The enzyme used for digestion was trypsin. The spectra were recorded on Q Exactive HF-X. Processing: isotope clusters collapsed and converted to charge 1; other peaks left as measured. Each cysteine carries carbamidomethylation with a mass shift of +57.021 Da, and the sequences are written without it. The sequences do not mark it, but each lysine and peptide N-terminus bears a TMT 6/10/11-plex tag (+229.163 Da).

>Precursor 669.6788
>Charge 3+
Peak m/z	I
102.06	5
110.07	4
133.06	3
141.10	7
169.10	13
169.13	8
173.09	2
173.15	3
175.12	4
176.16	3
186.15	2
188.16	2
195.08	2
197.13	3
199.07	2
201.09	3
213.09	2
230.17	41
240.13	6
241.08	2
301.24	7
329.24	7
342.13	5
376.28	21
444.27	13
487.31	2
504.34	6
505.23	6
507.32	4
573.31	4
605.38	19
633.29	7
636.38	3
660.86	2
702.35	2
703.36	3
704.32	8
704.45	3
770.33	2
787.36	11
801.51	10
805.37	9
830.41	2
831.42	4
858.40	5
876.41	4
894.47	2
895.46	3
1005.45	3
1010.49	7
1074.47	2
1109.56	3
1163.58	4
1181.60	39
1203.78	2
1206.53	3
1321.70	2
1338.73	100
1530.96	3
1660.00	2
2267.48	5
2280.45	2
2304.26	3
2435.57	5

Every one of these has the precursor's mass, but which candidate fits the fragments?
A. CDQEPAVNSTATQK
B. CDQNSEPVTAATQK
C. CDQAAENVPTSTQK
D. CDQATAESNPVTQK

Choice D (CDQATAESNPVTQK).

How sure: confident
Annotation: 102.06: imm(E); 230.17: cleaved tag; 376.28: y1; 487.31: y2-NH3; 504.34: y2; 505.23: b2; 605.38: y3; 633.29: b3; 704.32: b4; 704.45: y4; 787.36: b5-H2O; 801.51: y5; 805.37: b5; 858.40: b6-H2O; 876.41: b6; 1005.45: b7; 1074.47: b8-H2O; 1206.53: b9